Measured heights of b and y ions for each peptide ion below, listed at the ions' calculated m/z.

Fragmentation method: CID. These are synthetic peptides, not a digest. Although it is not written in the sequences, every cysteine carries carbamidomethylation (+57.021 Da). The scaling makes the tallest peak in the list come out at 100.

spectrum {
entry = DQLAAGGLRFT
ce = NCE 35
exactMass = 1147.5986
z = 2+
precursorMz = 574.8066
(244.093,32) "b2"
(267.134,28) "y2"
(297.174,1) "y5²⁺"
(357.177,34) "b3"
(361.203,1) "y7²⁺"
(396.722,1) "y8²⁺"
(423.235,30) "y3"
(428.214,34) "b4"
(441.743,44) "b9²⁺"
(453.264,5) "y9²⁺"
(499.251,47) "b5"
(515.277,64) "b10²⁺"
(517.293,2) "y10²⁺"
(536.319,10) "y4"
(556.273,17) "b6"
(593.341,26) "y5"
(613.294,6) "b7"
(650.362,100) "y6"
(721.399,80) "y7"
(726.378,20) "b8"
(792.436,55) "y8"
(882.479,76) "b9"
(905.520,29) "y9"
(1029.548,9) "b10"
}

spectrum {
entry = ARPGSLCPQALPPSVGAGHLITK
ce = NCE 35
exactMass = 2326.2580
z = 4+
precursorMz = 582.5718
(191.614,1) "b4²⁺"
(204.467,1) "y5³⁺"
(223.475,1) "y6³⁺"
(228.146,1) "b2"
(235.130,1) "b5²⁺"
(247.154,1) "y7³⁺"
(248.160,1) "y2"
(266.161,1) "y8³⁺"
(291.672,2) "b6²⁺"
(299.184,1) "y9³⁺"
(306.197,1) "y5²⁺"
(325.198,1) "b3"
(328.194,1) "y10³⁺"
(361.245,1) "y3"
(370.227,1) "y7²⁺"
(371.687,29) "b7²⁺"
(382.220,1) "b4"
(392.896,1) "y12³⁺"
(420.213,2) "b8²⁺"
(448.272,1) "y9²⁺"
(454.270,1) "y14³⁺"
(469.252,2) "b5"
(474.329,1) "y4"
(484.243,9) "b9²⁺"
(491.788,1) "y10²⁺"
(519.761,6) "b10²⁺"
(529.307,100) "y16³⁺"
(540.314,4) "y11²⁺"
(576.303,7) "b11²⁺"
(588.840,7) "y12²⁺"
(611.388,1) "y5"
(624.830,1) "b12²⁺"
(645.382,12) "y13²⁺"
(649.356,1) "y19³⁺"
(656.348,1) "b20³⁺"
(668.363,1) "y20³⁺"
(668.409,1) "y6"
(673.356,1) "b13²⁺"
(680.901,13) "y14²⁺"
(700.714,8) "y21³⁺"
(727.725,2) "b22³⁺"
(739.446,2) "y7"
(742.366,28) "b7"
(752.748,2) "y22³⁺"
(766.406,1) "b15²⁺"
(793.457,48) "y16²⁺"
(796.468,2) "y8"
(830.435,1) "b17²⁺"
(839.419,1) "b8"
(873.472,1) "y17²⁺"
(895.536,1) "y9"
(927.476,1) "b19²⁺"
(967.478,1) "b9"
(973.530,1) "y19²⁺"
(982.568,1) "y10"
(1002.041,1) "y20²⁺"
(1038.515,1) "b10"
(1040.560,1) "b21²⁺"
(1050.567,1) "y21²⁺"
(1079.621,1) "y11"
(1151.599,1) "b11"
(1176.674,1) "y12"
}

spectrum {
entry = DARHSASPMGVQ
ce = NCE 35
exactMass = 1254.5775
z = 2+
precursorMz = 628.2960
(187.071,1) "b2"
(246.145,2) "y2"
(303.166,2) "y3"
(319.654,1) "b6²⁺"
(343.172,4) "b3"
(363.170,1) "b7²⁺"
(411.696,2) "b8²⁺"
(434.207,2) "y4"
(457.213,4) "y9²⁺"
(477.217,6) "b9²⁺"
(480.231,5) "b4"
(505.727,64) "b10²⁺"
(531.260,26) "y5"
(535.264,10) "y10²⁺"
(555.261,100) "b11²⁺"
(567.263,5) "b5"
(570.783,29) "y11²⁺"
(638.300,10) "b6"
(689.329,2) "y7"
(725.333,26) "b7"
(776.361,3) "y8"
(822.385,1) "b8"
(913.420,5) "y9"
(953.426,15) "b9"
(1010.447,7) "b10"
(1069.521,1) "y10"
(1109.516,26) "b11"
}

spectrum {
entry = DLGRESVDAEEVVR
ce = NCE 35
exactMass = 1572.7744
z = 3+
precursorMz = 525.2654
(175.119,10) "y1"
(187.132,4) "y3²⁺"
(229.118,10) "b2"
(251.653,2) "y4²⁺"
(274.187,21) "y2"
(286.140,1) "b3"
(286.145,1) "b5²⁺"
(316.174,8) "y5²⁺"
(329.661,3) "b6²⁺"
(351.693,12) "y6²⁺"
(373.256,42) "y3"
(379.196,17) "b7²⁺"
(409.206,25) "y7²⁺"
(436.709,20) "b8²⁺"
(442.241,3) "b4"
(458.740,7) "y8²⁺"
(472.228,37) "b9²⁺"
(502.256,74) "y9²⁺"
(502.298,74) "y4"
(536.749,22) "b10²⁺"
(566.778,1) "y10²⁺"
(571.283,3) "b5"
(601.270,32) "b11²⁺"
(631.341,48) "y5"
(650.804,15) "b12²⁺"
(658.315,7) "b6"
(673.339,100) "y12²⁺"
(700.339,17) "b13²⁺"
(702.378,19) "y6"
(757.384,32) "b7"
(817.405,33) "y7"
(872.411,13) "b8"
(916.473,1) "y8"
(943.448,9) "b9"
(1003.505,1) "y9"
(1072.491,2) "b10"
(1201.533,1) "b11"
(1300.602,1) "b12"
}

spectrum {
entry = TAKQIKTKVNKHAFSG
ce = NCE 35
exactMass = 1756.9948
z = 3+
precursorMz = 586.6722
(173.092,18) "b2"
(215.126,2) "b4²⁺"
(301.187,57) "b3"
(310.140,7) "y3"
(323.669,5) "y6²⁺"
(335.716,6) "b6²⁺"
(381.177,14) "y4"
(386.240,21) "b7²⁺"
(429.246,43) "b4"
(450.287,39) "b8²⁺"
(494.272,23) "y9²⁺"
(499.821,38) "b9²⁺"
(518.236,45) "y5"
(542.330,63) "b5"
(608.844,17) "y11²⁺"
(620.890,30) "b11²⁺"
(646.331,11) "y6"
(665.385,56) "y12²⁺"
(670.425,21) "b6"
(689.420,25) "b12²⁺"
(724.938,37) "b13²⁺"
(729.415,91) "y13²⁺"
(760.374,27) "y7"
(771.472,13) "b7"
(793.462,100) "y14²⁺"
(798.473,34) "b14²⁺"
(859.442,25) "y8"
(899.567,8) "b8"
(987.537,10) "y9"
(998.636,26) "b9"
(1088.585,6) "y10"
(1112.679,4) "b10"
}

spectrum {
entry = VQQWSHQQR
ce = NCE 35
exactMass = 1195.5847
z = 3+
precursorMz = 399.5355
(152.092,3) "y2²⁺"
(175.119,3) "y1"
(216.122,1) "y3²⁺"
(228.134,33) "b2"
(284.651,7) "y4²⁺"
(303.178,6) "y2"
(328.167,10) "y5²⁺"
(356.193,13) "b3"
(383.685,3) "b6²⁺"
(421.207,16) "y6²⁺"
(431.236,7) "y3"
(447.714,1) "b7²⁺"
(485.236,100) "y7²⁺"
(549.265,39) "y8²⁺"
(568.295,2) "y4"
(629.304,1) "b5"
(655.327,3) "y5"
(766.363,1) "b6"
(841.406,1) "y6"
}

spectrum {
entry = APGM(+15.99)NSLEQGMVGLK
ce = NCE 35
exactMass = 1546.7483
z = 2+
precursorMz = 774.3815
(226.119,2) "b3"
(260.197,2) "y2"
(317.218,25) "y3"
(373.154,6) "b4"
(416.287,26) "y4"
(431.229,1) "y8²⁺"
(487.197,6) "b5"
(531.287,4) "y10²⁺"
(547.327,7) "y5"
(574.229,5) "b6"
(588.308,5) "y11²⁺"
(604.349,33) "y6"
(661.826,6) "y12²⁺"
(687.313,8) "b7"
(690.336,11) "y13²⁺"
(732.407,33) "y7"
(738.863,100) "y14²⁺"
(816.356,8) "b8"
(861.450,52) "y8"
(944.414,8) "b9"
(974.534,35) "y9"
(1001.436,9) "b10"
(1061.566,37) "y10"
(1132.476,13) "b11"
(1175.609,36) "y11"
(1231.545,20) "b12"
(1288.566,8) "b13"
(1322.644,2) "y12"
(1379.666,19) "y13"
(1401.650,11) "b14"
(1476.719,1) "y14"
}

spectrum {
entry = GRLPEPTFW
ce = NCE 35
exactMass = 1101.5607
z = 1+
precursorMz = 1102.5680
(327.214,5) "b3"
(352.166,10) "y2"
(424.267,2) "b4"
(453.213,1) "y3"
(550.266,49) "y4"
(553.309,100) "b5"
(650.362,1) "b6"
(679.309,2) "y5"
(751.410,8) "b7"
(776.361,28) "y6"
(889.445,21) "y7"
(898.478,45) "b8"
(1045.547,3) "y8"
}

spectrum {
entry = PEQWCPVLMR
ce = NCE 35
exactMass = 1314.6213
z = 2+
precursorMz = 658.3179
(227.103,14) "b2"
(306.159,9) "y2"
(308.186,1) "y5²⁺"
(355.161,30) "b3"
(388.201,2) "y6²⁺"
(419.243,14) "y3"
(481.241,2) "y7²⁺"
(518.312,8) "y4"
(541.241,16) "b4"
(545.270,19) "y8²⁺"
(615.365,100) "y5"
(701.271,14) "b5"
(775.395,57) "y6"
(798.324,2) "b6"
(897.392,8) "b7"
(961.475,62) "y7"
(1010.476,7) "b8"
(1089.533,35) "y8"
(1141.517,9) "b9"
(1218.576,4) "y9"
}